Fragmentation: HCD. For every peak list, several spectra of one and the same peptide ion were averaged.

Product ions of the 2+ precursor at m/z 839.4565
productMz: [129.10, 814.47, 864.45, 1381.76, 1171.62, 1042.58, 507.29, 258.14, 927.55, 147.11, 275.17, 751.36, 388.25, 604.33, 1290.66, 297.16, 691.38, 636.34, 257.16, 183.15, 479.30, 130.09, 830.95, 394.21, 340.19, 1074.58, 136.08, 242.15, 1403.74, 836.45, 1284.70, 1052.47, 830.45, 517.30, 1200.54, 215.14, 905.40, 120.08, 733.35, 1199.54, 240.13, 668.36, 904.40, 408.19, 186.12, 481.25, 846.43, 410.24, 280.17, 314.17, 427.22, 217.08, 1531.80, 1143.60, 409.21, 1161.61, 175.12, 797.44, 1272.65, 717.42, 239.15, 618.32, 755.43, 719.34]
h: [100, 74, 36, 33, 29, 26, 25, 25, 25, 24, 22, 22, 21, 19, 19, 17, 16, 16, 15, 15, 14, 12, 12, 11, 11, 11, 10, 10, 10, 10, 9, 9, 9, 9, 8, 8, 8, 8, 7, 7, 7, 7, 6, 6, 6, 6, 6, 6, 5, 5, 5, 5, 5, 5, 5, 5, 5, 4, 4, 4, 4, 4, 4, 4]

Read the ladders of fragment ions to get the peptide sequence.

Precursor neutral mass is 1676.898 Da (m/z 839.4565, charge state 2+).

y series, read from the C-terminus, starting from water plus a proton (19.018):
y1 147.11: +128.09 = K
y2 275.17: +128.06 = Q
y3 388.25: +113.08 = L/I
y4 517.30: +129.05 = E
y5 604.33: +87.03 = S
y6 717.42: +113.09 = L/I
y7 814.47: +97.05 = P
y8 927.55: +113.08 = L/I
y9 1042.58: +115.03 = D
y10 1171.62: +129.04 = E
y11 1284.70: +113.08 = L/I
y12 1381.76: +97.06 = P
Last y ion to MH+: 296.15 = an unresolved gap

Here is the b series, read from the N-terminus and starting from a proton (1.007):
b? 297.16: +296.15 = an unresolved gap
b? 394.21: +97.05 = P
b? 507.29: +113.08 = L/I
b? 636.34: +129.05 = E
b? 751.36: +115.02 = D
b? 864.45: +113.09 = L/I
b? 1074.58: +210.13 = a gap that could be L/I + P
b? 1161.61: +87.03 = S
b? 1290.66: +129.05 = E
b? 1403.74: +113.08 = L/I
b? 1531.80: +128.06 = Q
From the last b ion to the whole peptide (MH+, less water): 128.10 = K

These singly charged ions give only part of the sequence: (296.15 Da)PLEDLPLSELQK. Mass does not tell L from I, so L stands for either.

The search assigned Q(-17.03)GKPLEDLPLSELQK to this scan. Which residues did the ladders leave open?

296.15 Da is Q(-17.03)GK, whose residues add up to 296.148.
Calculated mass 1676.899 Da; observed 1676.898 Da.

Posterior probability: 99%
Peak labels:
* 129.10 = y1-H2O
* 130.09 = y1-NH3
* 147.11 = y1
* 186.12 = internal GK
* 217.08 = internal SE
* 242.15 = internal LQ
* 257.16 = y2-H2O
* 258.14 = y2-NH3
* 275.17 = y2
* 297.16 = b3
* 340.19 = internal PLE
* 388.25 = y3
* 394.21 = b4
* 427.22 = internal PLSE
* 479.30 = a5
* 481.25 = b9^2
* 507.29 = b5
* 517.30 = y4
* 604.33 = y5
* 618.32 = b6-H2O
* 636.34 = b6
* 668.36 = internal PLSELQ
* 691.38 = y12^2
* 717.42 = y6
* 733.35 = b7-H2O
* 751.36 = b7
* 755.43 = y13^2
* 797.44 = y7-NH3
* 814.47 = y7
* 830.45 = precursor-H2O^2
* 830.95 = precursor-NH3^2
* 836.45 = a8
* 846.43 = b8-H2O
* 864.45 = b8
* 927.55 = y8
* 1042.58 = y9
* 1074.58 = b10
* 1143.60 = b11-H2O
* 1161.61 = b11
* 1171.62 = y10
* 1272.65 = b12-H2O
* 1284.70 = y11
* 1290.66 = b12
* 1381.76 = y12
* 1403.74 = b13
* 1531.80 = b14